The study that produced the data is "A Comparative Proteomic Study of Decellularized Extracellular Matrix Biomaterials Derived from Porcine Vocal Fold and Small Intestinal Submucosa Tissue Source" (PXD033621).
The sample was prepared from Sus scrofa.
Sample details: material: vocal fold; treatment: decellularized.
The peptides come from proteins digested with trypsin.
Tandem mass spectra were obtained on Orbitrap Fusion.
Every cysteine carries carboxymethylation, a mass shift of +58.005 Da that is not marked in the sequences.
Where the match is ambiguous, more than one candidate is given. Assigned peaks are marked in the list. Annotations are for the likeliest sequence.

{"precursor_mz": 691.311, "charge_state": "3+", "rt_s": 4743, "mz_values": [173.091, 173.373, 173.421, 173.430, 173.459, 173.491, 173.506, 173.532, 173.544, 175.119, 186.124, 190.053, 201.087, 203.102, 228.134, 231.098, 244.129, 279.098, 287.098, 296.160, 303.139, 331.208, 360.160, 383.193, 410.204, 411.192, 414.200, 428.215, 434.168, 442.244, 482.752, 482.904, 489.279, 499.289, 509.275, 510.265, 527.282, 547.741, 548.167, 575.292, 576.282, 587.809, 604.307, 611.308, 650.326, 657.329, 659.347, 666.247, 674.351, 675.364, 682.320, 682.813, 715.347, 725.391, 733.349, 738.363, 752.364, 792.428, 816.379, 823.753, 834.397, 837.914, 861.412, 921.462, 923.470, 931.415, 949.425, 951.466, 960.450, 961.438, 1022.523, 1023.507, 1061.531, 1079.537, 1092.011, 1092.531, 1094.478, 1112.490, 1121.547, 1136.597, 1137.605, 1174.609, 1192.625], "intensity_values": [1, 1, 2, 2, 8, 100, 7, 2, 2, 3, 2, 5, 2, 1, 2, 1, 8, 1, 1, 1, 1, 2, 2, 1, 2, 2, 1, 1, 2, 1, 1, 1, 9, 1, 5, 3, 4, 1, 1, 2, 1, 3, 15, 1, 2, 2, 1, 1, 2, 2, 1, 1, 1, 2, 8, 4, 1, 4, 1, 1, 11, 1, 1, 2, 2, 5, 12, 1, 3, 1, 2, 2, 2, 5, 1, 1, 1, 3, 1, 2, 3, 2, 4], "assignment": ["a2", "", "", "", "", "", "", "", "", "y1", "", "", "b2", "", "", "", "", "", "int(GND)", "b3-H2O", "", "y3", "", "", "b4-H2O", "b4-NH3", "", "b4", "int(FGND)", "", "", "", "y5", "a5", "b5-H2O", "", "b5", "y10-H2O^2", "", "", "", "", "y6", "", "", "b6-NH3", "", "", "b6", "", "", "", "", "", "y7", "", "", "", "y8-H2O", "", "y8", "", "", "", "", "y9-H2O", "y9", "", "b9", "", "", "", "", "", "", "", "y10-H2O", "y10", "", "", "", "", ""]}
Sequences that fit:
- EALNVFGNDYDTEDGTGVR (0.99)
Chemical formula: C87H130N24O35 | Bond coverage: 12 of 18 | Observed mass: 2070.911 Da | Order not fixed by the main ion series: E1-A2, L3-N4, G7-D9, G15-T16, G17-V18